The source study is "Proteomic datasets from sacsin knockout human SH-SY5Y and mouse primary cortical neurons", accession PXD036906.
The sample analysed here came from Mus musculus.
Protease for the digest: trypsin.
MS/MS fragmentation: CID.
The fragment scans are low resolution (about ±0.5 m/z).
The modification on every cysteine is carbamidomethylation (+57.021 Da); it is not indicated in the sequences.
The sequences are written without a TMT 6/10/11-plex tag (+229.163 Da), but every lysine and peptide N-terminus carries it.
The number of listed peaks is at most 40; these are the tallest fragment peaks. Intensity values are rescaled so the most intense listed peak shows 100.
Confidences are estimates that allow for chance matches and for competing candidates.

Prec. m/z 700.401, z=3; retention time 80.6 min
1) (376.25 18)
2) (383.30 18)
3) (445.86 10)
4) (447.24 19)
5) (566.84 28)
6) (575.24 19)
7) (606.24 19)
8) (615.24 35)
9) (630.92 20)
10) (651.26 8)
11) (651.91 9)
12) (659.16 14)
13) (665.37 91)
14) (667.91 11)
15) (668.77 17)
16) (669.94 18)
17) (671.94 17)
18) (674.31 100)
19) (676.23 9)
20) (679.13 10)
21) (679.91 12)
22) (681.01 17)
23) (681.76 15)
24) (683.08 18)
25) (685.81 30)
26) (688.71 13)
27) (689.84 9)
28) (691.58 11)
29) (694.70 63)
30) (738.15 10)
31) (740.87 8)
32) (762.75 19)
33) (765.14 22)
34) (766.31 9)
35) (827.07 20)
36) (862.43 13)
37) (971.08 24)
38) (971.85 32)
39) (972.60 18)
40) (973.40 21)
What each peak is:
376.25: y1
445.86: b5(2+)
447.24: y2
566.84: b7(2+)
575.24: y3
630.92: b8(2+)
669.94: y9(2+)
694.70: precursor-H2O(3+)
762.75: b10(2+)
827.07: b11(2+)
862.43: b12(2+) or a5
Leading candidate: LYRVELEQTYQAK (99%)
Formula: C90[13C]8H157N21[15N]2O27; Theoretical neutral mass: 2098.1828 Da; Matched intensity: 28%; Stretches of unproven order: L1-V4, L6-E7, T9-Y10